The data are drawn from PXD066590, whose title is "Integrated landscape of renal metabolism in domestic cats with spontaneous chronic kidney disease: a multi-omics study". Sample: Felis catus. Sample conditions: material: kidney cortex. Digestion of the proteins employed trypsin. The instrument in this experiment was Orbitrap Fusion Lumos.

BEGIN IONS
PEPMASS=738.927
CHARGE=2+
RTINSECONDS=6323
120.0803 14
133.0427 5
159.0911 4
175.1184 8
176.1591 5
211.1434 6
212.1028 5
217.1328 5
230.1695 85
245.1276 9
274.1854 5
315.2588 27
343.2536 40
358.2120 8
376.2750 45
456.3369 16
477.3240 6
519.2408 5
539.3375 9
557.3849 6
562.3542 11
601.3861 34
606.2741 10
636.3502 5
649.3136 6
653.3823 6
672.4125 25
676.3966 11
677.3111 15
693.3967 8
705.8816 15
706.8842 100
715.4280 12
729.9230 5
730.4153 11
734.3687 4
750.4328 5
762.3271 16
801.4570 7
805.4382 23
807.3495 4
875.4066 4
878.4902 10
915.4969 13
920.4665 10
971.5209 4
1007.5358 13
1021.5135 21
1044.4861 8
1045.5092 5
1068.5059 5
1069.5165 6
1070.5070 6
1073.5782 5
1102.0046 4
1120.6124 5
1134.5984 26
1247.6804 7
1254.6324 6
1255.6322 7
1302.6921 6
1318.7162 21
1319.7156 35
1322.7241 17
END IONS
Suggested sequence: (+229.16)-IITDENWK(+229.16)
Assignment confidence: secure
Lower-ranked matches: n/a
Elemental formula: C62[13C]8H111N13[15N]2O19
Monoisotopic mass: 1475.8390 Da
Explained intensity: 43%
Protein's organism: Felis catus
Observed mass: 1475.839 Da
Order taken from the database: none
Marked peaks: 230.1695 whole tag, 376.2750 y1, 343.2536 b1, 315.2588 a1, 1134.5984 y7, 672.4125 b4, 805.4382 y4, 1021.5135 y6, 456.3369 b2, 915.4969 b6, 676.3966 y3, 562.3542 y2, 730.4153 prec-NH3++, 920.4665 y5, 801.4570 b5, 557.3849 b3, 729.9230 prec-H2O++, 159.0911 imm(W)